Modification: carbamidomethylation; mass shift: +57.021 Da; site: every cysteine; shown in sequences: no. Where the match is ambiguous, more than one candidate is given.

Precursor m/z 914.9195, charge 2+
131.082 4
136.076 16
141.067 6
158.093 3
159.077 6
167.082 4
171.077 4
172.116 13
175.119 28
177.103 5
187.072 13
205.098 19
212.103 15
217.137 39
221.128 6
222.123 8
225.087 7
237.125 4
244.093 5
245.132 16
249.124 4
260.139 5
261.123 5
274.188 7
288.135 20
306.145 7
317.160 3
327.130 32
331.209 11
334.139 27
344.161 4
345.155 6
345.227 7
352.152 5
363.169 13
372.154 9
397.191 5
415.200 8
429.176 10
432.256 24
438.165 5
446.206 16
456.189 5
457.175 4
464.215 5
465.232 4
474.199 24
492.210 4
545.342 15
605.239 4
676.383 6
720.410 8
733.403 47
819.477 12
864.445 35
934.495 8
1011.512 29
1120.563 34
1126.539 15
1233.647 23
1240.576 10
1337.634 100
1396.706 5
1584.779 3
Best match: GTFGEPNDFMGMISAVR (99%)
Formula: C79H121N21O25S2; Calculated monoisotopic mass: 1827.8284 Da; Matched intensity: 70%; Cleavages seen: 15 of 16; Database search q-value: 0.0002; Measured neutral mass: 1827.824 Da; Residues the ladder does not order: G1-T2
Fragment annotation: y1 175.119, y2 274.188, y3 345.227, y4 432.256, y5 545.342, y6 676.383, y7 733.403, y8 864.445, y9 1011.512, y10 1126.539, y11 1240.576, y12 1337.634, b2 159.077, b3 306.145, b4 363.169, b5 492.210, y1-NH3 158.093, b2-H2O 141.067, b3-H2O 288.135, b4-H2O 345.155, b5-H2O 474.199, a2 131.082, a5 464.215, int FG-CO 177.103, int GE 187.072, int FG 205.098, int PN 212.103, int MI-CO 217.137, int TF-CO 221.128, int MI 245.132, int TF 249.124, int PND 327.130, int FGE 334.139, int PNDFM 605.239

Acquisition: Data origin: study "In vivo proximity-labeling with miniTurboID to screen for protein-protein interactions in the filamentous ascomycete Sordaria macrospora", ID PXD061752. In terms of species, the sample is from Sordaria macrospora. Sample conditions: material: mycelium, biotin affinity-enriched proteins; medium: Biomalt maize medium. Peptides were generated by digestion with trypsin. Measured on Q Exactive HF. Multiply charged fragments may be listed at their singly charged m/z, since the data were charge-deconvoluted.